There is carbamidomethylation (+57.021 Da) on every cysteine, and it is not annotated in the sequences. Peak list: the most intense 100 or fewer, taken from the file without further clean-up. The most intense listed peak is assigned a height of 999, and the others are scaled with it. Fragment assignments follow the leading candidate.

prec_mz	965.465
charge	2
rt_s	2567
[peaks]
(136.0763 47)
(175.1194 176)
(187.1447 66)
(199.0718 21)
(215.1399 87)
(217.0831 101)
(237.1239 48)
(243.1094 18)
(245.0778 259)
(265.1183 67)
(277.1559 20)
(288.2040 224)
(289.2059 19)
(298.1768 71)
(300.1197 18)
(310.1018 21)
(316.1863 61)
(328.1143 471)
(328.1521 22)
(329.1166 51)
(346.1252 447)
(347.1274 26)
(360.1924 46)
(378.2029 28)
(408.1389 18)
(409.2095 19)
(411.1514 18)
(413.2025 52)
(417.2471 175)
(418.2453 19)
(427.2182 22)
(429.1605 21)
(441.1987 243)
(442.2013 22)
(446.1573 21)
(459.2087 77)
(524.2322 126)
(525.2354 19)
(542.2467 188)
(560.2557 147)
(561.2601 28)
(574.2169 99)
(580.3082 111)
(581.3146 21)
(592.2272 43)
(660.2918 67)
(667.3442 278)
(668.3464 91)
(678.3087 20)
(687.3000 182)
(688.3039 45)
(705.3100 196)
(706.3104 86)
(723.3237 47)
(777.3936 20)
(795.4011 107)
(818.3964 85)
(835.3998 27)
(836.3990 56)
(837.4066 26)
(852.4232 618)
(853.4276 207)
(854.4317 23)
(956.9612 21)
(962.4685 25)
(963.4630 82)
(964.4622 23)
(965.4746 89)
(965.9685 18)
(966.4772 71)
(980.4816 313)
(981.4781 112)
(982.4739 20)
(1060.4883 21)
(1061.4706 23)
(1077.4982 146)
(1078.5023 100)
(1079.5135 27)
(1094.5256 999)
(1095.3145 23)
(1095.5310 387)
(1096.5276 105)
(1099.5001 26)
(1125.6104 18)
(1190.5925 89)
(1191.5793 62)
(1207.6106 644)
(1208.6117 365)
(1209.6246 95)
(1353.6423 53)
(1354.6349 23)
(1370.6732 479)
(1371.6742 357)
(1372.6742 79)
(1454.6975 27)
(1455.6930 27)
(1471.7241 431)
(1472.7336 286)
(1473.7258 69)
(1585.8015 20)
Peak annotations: y_1 +R 175.1194 | y_2 +I 288.2040 | y_3 +E 417.2471 | y_4 +Y 580.3082 | y_5 +S 667.3442 | y_6 +Q 795.4011 | y_7 +G 852.4232 | y_8 +Q 980.4816 | y_9 +N 1094.5256 | y_10 +L 1207.6106 | y_11 +Y 1370.6732 | y_12 +T 1471.7241 | b_2 +DE 245.0778 | b_3 +T 346.1252 | b_4 +L 459.2087 | b_5 +T 560.2557 | b_6 +Y 723.3237 | b_7 +L 836.3990 | y_6-H2O 777.3936 | y_7-NH3 835.3998 | y_8-H2O 962.4685 | y_8-NH3 963.4630 | y_9-NH3 1077.4982 | y_10-NH3 1190.5925 | y_11-NH3 1353.6423 | y_12-NH3 1454.6975 | b_3-H2O 328.1143 | b_4-H2O 441.1987 | b_5-H2O 542.2467 | b_6-H2O 705.3100 | b_7-H2O 818.3964 | b_9-H2O 1060.4883 | a_2 217.0831 | prec-NH3++ 956.9612 | int. TL-CO 187.1447 | int. TL 215.1399 | int. TY-CO 237.1239 | int. NQ 243.1094 | int. TY 265.1183 | int. YL 277.1559 | int. TLT-H2O 298.1768 | int. TLT 316.1863 | int. LTY-H2O 360.1924 | int. LTY 378.2029 | imm. Y 136.0763 | y_2 13C 289.2059 | b_3-H2O 13C 329.1166 | b_3 13C 347.1274 | b_4-H2O 13C 442.2013 | b_5 13C 561.2601 | y_4 13C 581.3146 | y_5 13C 668.3464 | b_6-H2O 13C 706.3104 | b_7 13C 837.4066 | y_7 13C 853.4276 | y_7 13C2 854.4317 | y_8-NH3 13C 964.4622 | y_8 13C 981.4781 | y_8 13C2 982.4739 | y_9-NH3 13C 1078.5023 | y_9-NH3 13C2 1079.5135 | y_9 13C 1095.5310 | y_9 13C2 1096.5276 | y_10 13C 1208.6117 | y_10 13C2 1209.6246 | y_11-NH3 13C 1354.6349 | y_11 13C 1371.6742 | y_11 13C2 1372.6742 | y_12-NH3 13C 1455.6930 | y_12 13C 1472.7336 | y_12 13C2 1473.7258
Ranking:
#1 DETLTYLNQGQSYEIR: 99%
Formula: C83H128N22O31 | Calculated mass: 1928.9116 Da | Intensity explained: 90% | Bond coverage: 14 of 15 | Precursor neutral mass: 1928.915 Da | Order not fixed by the main ion series: D1-E2

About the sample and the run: Sample from Homo sapiens. Spectra were acquired by HCD fragmentation.